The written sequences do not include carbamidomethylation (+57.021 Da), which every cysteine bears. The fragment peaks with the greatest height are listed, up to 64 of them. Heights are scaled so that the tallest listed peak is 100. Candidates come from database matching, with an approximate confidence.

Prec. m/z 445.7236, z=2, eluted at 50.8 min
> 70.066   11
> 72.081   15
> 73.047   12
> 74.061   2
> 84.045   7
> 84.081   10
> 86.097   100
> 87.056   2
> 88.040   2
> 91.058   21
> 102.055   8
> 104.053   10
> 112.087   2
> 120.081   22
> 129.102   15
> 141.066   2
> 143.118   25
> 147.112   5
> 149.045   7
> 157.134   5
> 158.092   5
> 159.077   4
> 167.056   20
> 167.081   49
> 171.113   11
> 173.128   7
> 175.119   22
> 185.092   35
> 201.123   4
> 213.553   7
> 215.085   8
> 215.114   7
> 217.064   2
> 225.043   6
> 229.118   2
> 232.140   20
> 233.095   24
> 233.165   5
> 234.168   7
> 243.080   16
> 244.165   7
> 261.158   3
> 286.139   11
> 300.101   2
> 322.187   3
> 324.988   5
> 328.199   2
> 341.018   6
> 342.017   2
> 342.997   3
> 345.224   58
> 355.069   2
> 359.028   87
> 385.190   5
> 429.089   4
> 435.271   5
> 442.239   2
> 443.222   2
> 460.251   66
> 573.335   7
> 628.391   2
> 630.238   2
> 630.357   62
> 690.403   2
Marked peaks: y(1) +R (175.12) | y(2) +G (232.14) | y(3) +L (345.22) | y(4) +D (460.25) | y(5) +L (573.34) | y(6) +G (630.36) | y(1)-NH3 (158.09) | y(2)-NH3 (215.11) | y(3)-NH3 (328.20) | y(4)-H2O (442.24) | y(4)-NH3 (443.22) | b(2)-H2O (243.08) | b(3)-H2O (300.10) | a(1) (102.06) | a(2) (233.10) | internal-GL-CO (143.12) | internal-GL (171.11) | internal-LD-CO (201.12) | internal-LD (229.12) | internal-GLD (286.14) | E-H2O immonium (84.05) | L/I immonium (86.10) | D immonium (88.04) | M immonium (104.05) | R-NH3 immonium (112.09)
Peptide: EMGLDLGR 0.99
Modifications: none; Molecular formula: C36H63N11O13S; Error: -0.1 ppm; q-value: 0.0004; Protein match: Glycerol-3-phosphate dehydrogenase (DPMN_189351, A0A9D4DUQ8); Position in protein: 603-610; Order taken from the database: E1-M2

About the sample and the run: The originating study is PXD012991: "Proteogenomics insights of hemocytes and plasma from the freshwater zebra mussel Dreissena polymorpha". The sample originates from Dreissena polymorpha. The peptides result from digestion with trypsin. Run on Q Exactive.